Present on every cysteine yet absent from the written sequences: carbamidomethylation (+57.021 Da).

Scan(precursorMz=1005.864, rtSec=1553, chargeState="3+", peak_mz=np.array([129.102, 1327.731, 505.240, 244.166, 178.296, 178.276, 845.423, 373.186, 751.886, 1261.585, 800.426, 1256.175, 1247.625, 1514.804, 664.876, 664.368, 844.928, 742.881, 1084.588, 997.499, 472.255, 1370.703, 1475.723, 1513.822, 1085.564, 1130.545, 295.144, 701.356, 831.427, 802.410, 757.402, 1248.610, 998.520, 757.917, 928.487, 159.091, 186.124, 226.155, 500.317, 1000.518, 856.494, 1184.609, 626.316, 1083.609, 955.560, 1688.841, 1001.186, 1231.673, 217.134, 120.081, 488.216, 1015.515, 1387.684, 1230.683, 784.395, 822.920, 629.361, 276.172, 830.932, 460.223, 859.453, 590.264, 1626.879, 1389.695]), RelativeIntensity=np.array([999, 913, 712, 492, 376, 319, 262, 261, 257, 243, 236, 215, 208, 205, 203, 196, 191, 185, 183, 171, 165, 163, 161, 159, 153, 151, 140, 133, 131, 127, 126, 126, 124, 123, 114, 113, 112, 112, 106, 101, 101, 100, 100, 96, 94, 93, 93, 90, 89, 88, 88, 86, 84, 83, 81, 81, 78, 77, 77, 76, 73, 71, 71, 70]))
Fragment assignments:
ion	m/z
y2	244.166
y5	500.317
y6	629.361
y8	856.494
y9	955.560
y10	1083.609
y11	1230.683
y12	1327.731
y12^2	664.368
y13	1513.822
y13^2	757.402
y14	1626.879
y22^2	1256.175
y24^2	1370.703
b2	276.172
b4	505.240
b6	701.356
b7	800.426
b8	928.487
b9	1015.515
b10	1130.545
b11	1261.585
b12	1389.695
b13^2	751.886
b14	1688.841
b14^2	844.928
y1-H2O	129.102
y2-H2O	226.155
b3-NH3	373.186
b4-NH3	488.216
b9-H2O	997.499
b13-H2O^2	742.881
internal GK	186.124
internal PFQV	472.255
internal PVVQSD	626.316
immonium F	120.081
immonium W	159.091
y12^2 iso1	664.876
b14^2 iso1	845.423
Candidate peptides:
1. KFNDPVVQSDMKLWPFQVINEAGKPK 99%
Mods: none
Chemical formula: C139H215N35O38S
Intensity explained: 71%
Cleavages seen: 18 of 25
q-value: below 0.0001

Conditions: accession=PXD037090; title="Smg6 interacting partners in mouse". The sample originates from Mus musculus. Sample conditions: material: chromatoid body from testis; genotype: control (Smg6 floxed, Ngn3-Cre negative); extract: DDX4 immunoprecipitation (chromatoid body isolation). The protease used was trypsin. Measured on LTQ Orbitrap Elite (HCD).